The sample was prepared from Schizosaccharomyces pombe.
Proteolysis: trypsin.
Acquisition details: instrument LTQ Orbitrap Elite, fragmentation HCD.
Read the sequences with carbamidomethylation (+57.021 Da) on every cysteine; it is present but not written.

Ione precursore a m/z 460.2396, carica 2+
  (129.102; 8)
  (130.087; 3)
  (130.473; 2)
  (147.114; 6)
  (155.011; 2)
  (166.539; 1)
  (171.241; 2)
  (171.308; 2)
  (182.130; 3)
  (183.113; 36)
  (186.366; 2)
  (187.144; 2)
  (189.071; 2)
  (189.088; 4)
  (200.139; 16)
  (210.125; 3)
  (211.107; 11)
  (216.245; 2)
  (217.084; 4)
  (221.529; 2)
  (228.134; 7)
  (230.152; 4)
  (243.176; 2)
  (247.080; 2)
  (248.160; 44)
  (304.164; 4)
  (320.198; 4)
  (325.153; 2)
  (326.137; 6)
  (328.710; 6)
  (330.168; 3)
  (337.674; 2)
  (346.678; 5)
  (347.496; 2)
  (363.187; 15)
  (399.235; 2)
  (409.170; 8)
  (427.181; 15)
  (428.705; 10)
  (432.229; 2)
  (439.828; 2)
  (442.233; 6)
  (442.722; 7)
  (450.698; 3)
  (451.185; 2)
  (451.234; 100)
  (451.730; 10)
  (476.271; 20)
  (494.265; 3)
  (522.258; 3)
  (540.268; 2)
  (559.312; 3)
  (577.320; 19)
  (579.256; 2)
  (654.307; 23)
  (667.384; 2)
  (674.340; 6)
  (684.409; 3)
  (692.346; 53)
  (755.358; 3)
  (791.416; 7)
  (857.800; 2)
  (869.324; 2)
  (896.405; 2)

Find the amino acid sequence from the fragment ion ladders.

The precursor at m/z 460.2396, charge 2+, has a neutral mass of 918.465 Da.

From the C-terminus, the y series, with water plus one proton (19.018) as its origin:
y1 147.114: +128.096 = K
y2 248.160: +101.046 = T
y3 363.187: +115.027 = D
y4 476.271: +113.084 = L/I
y5 577.320: +101.049 = T
y6 692.346: +115.026 = D
y7 791.416: +99.070 = V
Last y ion to MH+: 128.06 = Q

The peptide QVDTLDTK is the match, with a theoretical mass of 918.466 Da. The ladders do not distinguish L from I.

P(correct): 99%
Labelled peaks:
mz,ion
129.10,y1-H2O
130.09,y1-NH3
147.11,y1
189.09,int. DT-CO
200.14,a2
210.13,b2-H2O
211.11,b2-NH3
217.08,int. DT
228.13,b2
230.15,y2-H2O
248.16,y2
325.15,b3-H2O
326.14,b3-NH3
330.17,int. DTL
337.67,y6-H2O++
346.68,y6++
363.19,y3
427.18,b4-NH3
451.23,parent-H2O++
451.73,parent-NH3++
476.27,y4
540.27,b5-NH3
559.31,y5-H2O
577.32,y5
654.31,b6-H2O
674.34,y6-H2O
692.35,y6
755.36,b7-H2O
791.42,y7